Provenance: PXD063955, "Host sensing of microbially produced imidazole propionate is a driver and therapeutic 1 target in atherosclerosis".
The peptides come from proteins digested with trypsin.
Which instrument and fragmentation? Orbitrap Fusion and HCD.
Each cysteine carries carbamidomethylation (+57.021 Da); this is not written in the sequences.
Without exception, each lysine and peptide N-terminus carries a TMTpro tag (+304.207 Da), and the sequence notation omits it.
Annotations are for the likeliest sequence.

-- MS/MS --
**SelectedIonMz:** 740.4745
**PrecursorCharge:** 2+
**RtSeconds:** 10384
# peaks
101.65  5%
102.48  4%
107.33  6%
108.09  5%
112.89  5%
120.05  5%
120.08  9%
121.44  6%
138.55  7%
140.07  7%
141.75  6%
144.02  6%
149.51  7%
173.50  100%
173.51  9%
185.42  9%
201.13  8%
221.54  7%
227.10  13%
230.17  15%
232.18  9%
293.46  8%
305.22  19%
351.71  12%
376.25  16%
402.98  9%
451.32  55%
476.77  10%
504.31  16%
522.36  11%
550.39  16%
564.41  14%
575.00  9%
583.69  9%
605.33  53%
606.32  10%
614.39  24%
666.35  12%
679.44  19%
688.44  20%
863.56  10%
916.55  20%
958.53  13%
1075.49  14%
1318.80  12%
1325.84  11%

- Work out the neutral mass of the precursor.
  1478.934 Da, the result of (m/z minus 1.00728) times 2.

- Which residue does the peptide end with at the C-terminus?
  Lysine (K)

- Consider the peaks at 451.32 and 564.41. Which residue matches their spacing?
  The residue mass of leucine or isoleucine (L/I) is 113.08, which matches the gap of 113.09.

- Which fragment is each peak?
  305.22 cleaved tag, 376.25 b1, 451.32 y1, 504.31 b2, 564.41 y2, 679.44 y3, 688.44 b4, 863.56 y5, 916.55 b6

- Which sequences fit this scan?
  AQIALDIK
ID confidence: very high

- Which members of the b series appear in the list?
  b1, b2, b4 and b6.

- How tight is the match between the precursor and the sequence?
  Computed m/z 740.4732, giving +1.8 ppm error.

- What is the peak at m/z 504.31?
  m/z 504.31 is labelled b2, which refers to the first 2 residues (AQ), charge 1+.

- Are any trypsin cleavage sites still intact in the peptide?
  None.